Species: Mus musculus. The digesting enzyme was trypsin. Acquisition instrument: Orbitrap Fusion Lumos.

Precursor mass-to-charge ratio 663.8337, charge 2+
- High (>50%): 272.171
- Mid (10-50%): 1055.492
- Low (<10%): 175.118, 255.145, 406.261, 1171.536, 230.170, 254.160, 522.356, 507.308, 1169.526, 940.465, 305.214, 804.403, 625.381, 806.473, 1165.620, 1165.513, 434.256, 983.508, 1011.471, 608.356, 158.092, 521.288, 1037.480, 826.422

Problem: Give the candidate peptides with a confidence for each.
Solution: [+304.2071]-TTTW[+31.9898]NDPR 90%

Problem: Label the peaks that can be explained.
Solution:
| m/z | ion |
|---|---|
| 175.118 | y1 |
| 272.171 | y2 |
| 406.261 | b1 |
| 507.308 | b2 |
| 608.356 | b3 |
| 826.422 | b4 |
| 940.465 | b5 |
| 1055.492 | b6 |
| 158.092 | y1-NH3 |
| 254.160 | y2-H2O |
| 255.145 | y2-NH3 |
| 1037.480 | b6-H2O |
| 305.214 | intact tag |